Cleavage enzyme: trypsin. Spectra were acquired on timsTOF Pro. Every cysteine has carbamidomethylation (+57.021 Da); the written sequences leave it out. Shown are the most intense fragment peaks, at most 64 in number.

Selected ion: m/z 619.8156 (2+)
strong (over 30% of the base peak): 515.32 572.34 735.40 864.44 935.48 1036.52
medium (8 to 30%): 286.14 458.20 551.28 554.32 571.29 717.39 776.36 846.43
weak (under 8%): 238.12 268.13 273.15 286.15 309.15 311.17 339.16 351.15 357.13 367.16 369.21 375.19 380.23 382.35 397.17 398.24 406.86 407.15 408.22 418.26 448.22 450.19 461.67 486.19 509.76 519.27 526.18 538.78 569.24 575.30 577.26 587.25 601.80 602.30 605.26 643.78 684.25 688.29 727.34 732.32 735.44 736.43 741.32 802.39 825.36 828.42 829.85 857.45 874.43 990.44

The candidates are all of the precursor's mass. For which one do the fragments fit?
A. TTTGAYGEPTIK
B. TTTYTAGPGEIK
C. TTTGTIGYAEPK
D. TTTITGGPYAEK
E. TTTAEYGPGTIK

The peptide is TTTAEYGPGTIK (E). Ion matches (b and y): 2 for A, 2 for B, 3 for C, 3 for D and 8 for E.

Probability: 99%
Identified fragments: 418.26 (y(4)), 515.32 (y(5) +P), 572.34 (y(6) +G), 735.40 (y(7) +Y), 864.44 (y(8) +E), 935.48 (y(9) +A), 1036.52 (y(10) +T), 375.19 (b(4)), 554.32 (y(6)-H2O), 717.39 (y(7)-H2O), 846.43 (y(8)-H2O), 509.76 (y(10)-H2O^2+), 286.14 (b(3)-H2O), 369.21 (internal PGTI)